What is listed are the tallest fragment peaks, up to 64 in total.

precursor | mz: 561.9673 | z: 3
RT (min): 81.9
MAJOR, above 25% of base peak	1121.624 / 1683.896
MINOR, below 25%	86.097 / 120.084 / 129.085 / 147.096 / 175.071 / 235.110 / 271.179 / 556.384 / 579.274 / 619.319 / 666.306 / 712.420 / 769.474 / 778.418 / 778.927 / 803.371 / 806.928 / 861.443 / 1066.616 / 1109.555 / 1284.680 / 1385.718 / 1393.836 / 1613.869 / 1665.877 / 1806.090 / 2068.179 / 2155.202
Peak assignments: y9 1121.624 | y10 1284.680 | y11 1385.718 | y13(2+) 778.418 | y14(2+) 806.928 | parent 1683.896 | imm L/I 86.097 | imm F 120.084
Candidate peptides:
- AGGLTYAQRFDLMLK	highly likely
Elemental formula: C76H122N20O21S; Theoretical neutral mass: 1682.8814 Da; Matched intensity: 74%; Protein match: Bifunctional purine biosynthesis protein PurH (purH, C3K6E0); Residues: 165-179; Protein's organism: Pseudomonas fluorescens; Precursor neutral mass: 1682.880 Da; Stretches of unproven order: G3-L4, A7-K15

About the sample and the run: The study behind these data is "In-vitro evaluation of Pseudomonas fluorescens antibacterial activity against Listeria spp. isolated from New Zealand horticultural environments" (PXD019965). Material from Pseudomonas fluorescens was analysed. Sample details: material: cells; medium: BHI broth; time: 24 h growth; extract: whole-cell lysate, tryptic digest. Peptides were produced with trypsin as the protease. The peptides were measured on TripleTOF 6600.